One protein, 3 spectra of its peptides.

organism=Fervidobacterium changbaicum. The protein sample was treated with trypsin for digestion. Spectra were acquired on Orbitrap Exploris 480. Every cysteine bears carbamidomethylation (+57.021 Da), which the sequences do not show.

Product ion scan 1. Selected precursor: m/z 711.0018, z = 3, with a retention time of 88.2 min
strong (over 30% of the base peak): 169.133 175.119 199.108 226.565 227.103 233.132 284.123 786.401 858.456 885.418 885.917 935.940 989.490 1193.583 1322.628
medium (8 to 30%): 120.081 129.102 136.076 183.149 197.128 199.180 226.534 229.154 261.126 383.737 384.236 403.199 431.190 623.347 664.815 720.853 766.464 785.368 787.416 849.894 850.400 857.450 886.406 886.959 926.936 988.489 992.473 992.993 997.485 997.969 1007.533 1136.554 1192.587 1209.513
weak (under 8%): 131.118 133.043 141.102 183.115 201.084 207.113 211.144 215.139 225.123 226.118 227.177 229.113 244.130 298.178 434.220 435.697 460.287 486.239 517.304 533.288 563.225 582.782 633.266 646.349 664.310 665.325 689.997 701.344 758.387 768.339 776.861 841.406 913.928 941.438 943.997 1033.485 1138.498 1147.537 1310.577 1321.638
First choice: M(+15.99)LTAEELYNQFEEWRR, probability 99%
Annotated peaks: immonium F = 120.081; immonium Y = 136.076; y1 = 175.119; b2-CH4SO = 197.128; a2 = 233.132; b2 = 261.126; b3-CH4SO = 298.178; y3 = 517.304; y8^2+ = 582.782; y4 = 646.349; y9^2+ = 664.310; y9^2+ isotope = 664.815; y10^2+ = 720.853; y11-NH3^2+ = 776.861; y11^2+ = 785.368; y12^2+ = 849.894; y12^2+ isotope = 850.400; y13^2+ = 885.418; y13^2+ isotope = 885.917; y14-H2O^2+ = 926.936; y14^2+ = 935.940; y15^2+ = 992.473; y7-NH3 = 1033.485; y8-NH3 = 1147.537; y9-NH3 = 1310.577

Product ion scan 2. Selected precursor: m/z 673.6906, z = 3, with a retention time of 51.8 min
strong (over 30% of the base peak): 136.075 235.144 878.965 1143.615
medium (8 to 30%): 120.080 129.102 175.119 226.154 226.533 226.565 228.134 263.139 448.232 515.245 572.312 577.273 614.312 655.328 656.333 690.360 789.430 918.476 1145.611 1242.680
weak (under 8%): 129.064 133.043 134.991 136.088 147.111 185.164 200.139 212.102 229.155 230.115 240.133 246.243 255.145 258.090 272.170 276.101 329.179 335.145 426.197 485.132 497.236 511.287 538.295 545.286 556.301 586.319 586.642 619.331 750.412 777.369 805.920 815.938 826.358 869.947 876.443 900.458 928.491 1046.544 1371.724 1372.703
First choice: YVGAEKEVPKEVLEICR, probability 99%
Annotated peaks: int GA = 129.064; immonium C(cam) = 133.043; immonium Y = 136.075; y1 = 175.119; int PK = 226.154; int VGA = 228.134; a2 = 235.144; b2 = 263.139; int AEK = 329.179; y2 = 335.145; y3 = 448.232; y9^2+ = 572.312; y4 = 577.273; y16^3+ = 619.331; y5 = 690.360; y12^2+ = 750.412; b7 = 777.369; y6 = 789.430; y13-H2O^2+ = 805.920; y15-H2O^2+ = 869.947; b8 = 876.443; y15^2+ = 878.965; y7-H2O = 900.458; y7 = 918.476; y16^2+ = 928.491; y9 = 1143.615; y10 = 1242.680; y11 = 1371.724

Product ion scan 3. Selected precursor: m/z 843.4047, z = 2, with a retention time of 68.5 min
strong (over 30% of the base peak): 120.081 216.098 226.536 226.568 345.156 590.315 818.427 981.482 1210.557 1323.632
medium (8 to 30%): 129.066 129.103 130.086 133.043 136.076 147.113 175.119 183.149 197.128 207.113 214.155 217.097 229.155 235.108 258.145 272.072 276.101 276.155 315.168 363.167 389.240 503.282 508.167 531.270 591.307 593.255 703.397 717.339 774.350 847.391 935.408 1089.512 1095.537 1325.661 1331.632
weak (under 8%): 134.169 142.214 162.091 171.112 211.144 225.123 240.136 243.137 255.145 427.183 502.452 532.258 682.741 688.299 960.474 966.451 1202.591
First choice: FSQLDNYDISNIEK, probability 99%
Annotated peaks: immonium F = 120.081; y1-H2O = 129.103; y1-NH3 = 130.086; immonium Y = 136.076; y1 = 147.113; a2 = 207.113; int SQ = 216.098; b2-H2O = 217.097; b2 = 235.108; y2-H2O = 258.145; y2 = 276.155; int ISN = 315.168; b3-H2O = 345.156; b3 = 363.167; y3 = 389.240; y4 = 503.282; int DNYD = 508.167; y5 = 590.315; b6-NH3 = 688.299; y6 = 703.397; y7 = 818.427; y8 = 981.482; y9 = 1095.537; y10 = 1210.557; y11 = 1323.632

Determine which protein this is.
Glutamate--tRNA ligase (gltX, A0ABX5QQH4).

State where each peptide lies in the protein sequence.
MLTAEELYNQFEEWRR (303-318), YVGAEKEVPKEVLEICR (319-335), FSQLDNYDISNIEK (383-396).

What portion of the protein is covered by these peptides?
They account for 47 of the protein's 457 residues (10%).